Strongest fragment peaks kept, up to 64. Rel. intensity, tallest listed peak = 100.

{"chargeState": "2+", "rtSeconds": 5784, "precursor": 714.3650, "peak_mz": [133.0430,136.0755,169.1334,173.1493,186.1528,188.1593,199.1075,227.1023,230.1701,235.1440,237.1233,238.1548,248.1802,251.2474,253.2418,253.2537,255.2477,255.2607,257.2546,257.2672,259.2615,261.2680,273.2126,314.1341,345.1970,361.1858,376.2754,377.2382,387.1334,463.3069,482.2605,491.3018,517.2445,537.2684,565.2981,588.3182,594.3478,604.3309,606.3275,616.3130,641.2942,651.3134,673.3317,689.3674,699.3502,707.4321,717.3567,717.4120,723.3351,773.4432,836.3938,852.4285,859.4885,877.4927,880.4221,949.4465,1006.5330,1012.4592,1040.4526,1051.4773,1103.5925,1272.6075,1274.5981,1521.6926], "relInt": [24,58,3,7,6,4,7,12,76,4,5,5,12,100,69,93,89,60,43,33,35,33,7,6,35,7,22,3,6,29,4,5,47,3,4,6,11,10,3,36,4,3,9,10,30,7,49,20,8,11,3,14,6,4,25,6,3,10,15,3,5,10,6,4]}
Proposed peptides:
  [TMT6plex]-FC[Carbamidomethyl]ADVDDK[TMT6plex] (confidence 0.90)
PTMs: a TMT 6/10/11-plex tag on the N-terminus, carbamidomethylation on C2 and a TMT 6/10/11-plex tag on K8 | Precursor error: -1.0 ppm | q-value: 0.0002 | Protein's organism: Mytilus galloprovincialis | Observed mass: 1426.715 Da | Residues whose order the peaks leave open: A3-D4
Matched peaks: 376.2754 y1 +K[TMT6plex], 491.3018 y2 +D, 606.3275 y3 +D, 377.2382 b1 +[TMT6plex]-F, 537.2684 b2 +C[Carbamidomethyl], 723.3351 b4 +AD, 588.3182 y3-H2O, 517.2445 y7-H2O^2+, 133.0430 imm(C(cam)), 230.1701 cleaved tag

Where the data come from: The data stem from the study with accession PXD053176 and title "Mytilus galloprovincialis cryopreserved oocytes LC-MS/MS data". The specimen is from Mytilus galloprovincialis. Experimental condition: material: oocytes; multiplexed conditions: seawater control, DMSO 1.5 M, ethylene glycol 1.5 M, each cryoprotectant with flash freezing or monitored slow freezing; fraction: 3. Proteolysis: trypsin. Instrument for these spectra: LTQ Orbitrap Elite.